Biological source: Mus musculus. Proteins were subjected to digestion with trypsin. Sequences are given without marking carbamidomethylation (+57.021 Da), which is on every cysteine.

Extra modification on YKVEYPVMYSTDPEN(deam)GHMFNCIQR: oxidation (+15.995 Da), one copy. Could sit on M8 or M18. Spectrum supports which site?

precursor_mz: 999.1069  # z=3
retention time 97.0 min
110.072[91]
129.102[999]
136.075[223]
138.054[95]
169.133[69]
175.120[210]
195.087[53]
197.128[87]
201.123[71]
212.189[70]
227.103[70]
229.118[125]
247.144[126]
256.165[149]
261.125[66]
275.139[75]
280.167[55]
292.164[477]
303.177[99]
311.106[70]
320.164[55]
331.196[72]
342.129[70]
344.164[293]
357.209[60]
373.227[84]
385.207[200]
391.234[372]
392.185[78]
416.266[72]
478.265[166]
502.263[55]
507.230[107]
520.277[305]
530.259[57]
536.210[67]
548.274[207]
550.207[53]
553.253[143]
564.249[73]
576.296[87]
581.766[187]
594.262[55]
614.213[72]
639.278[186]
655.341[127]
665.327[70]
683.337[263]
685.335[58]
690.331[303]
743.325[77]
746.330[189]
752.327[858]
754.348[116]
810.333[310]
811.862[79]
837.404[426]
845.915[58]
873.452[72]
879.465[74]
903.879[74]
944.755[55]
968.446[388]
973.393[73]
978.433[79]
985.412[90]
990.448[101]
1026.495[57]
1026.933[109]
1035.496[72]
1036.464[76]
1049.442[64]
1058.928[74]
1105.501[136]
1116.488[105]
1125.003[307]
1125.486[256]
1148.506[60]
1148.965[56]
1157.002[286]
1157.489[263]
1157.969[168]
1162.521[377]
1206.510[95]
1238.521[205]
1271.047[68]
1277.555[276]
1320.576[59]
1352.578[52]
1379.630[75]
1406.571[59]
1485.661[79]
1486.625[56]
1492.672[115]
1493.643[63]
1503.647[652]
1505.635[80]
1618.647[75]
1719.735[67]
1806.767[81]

Placement on M8 fits y12++ at 752.327, y7 at 968.446 and y12 at 1503.647; placement on M18 does not. YKVEYPVM(ox)YSTDPEN(deam)GHMFNCIQR, modified at M8.

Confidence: 99%
Ions assigned:
- 110.07: immonium H
- 136.08: immonium Y
- 169.13: int. PV-CO
- 175.12: y1
- 195.09: int. GH
- 197.13: int. PV
- 201.12: int. VE-CO
- 227.10: int. PE
- 229.12: int. VE
- 261.13: int. YP
- 275.14: b2-NH3
- 292.16: b2
- 303.18: y2
- 311.11: int. M(ox)Y
- 342.13: int. DPE
- 344.16: int. PVM(ox)
- 373.23: b3-H2O
- 391.23: b3
- 392.19: int. VEY
- 416.27: y3
- 502.26: b4-H2O
- 507.23: int. YPVM(ox)
- 520.28: b4
- 536.21: int. PEN(deam)GH
- 553.25: y8++
- 576.30: y4
- 581.77: y9++
- 594.26: int. PVM(ox)YS
- 639.28: y10++
- 655.34: a5
- 665.33: b5-H2O
- 683.34: b5
- 690.33: y5
- 743.33: y12-H2O++
- 752.33: y12++
- 837.40: y6
- 879.47: b7
- 903.88: y15++
- 944.76: y23+++
- 968.45: y7
- 985.41: y16++
- 1026.50: b8
- 1026.93: y17-CH4SO++
- 1058.93: y17++
- 1105.50: y8
- 1157.00: y19++
- 1162.52: y9
- 1238.52: y20++
- 1277.56: y10
- 1320.58: y22-CH4SO++
- 1352.58: y22++
- 1486.63: y12-NH3
- 1492.67: b12
- 1503.65: y12
- 1719.74: y14
- 1806.77: y15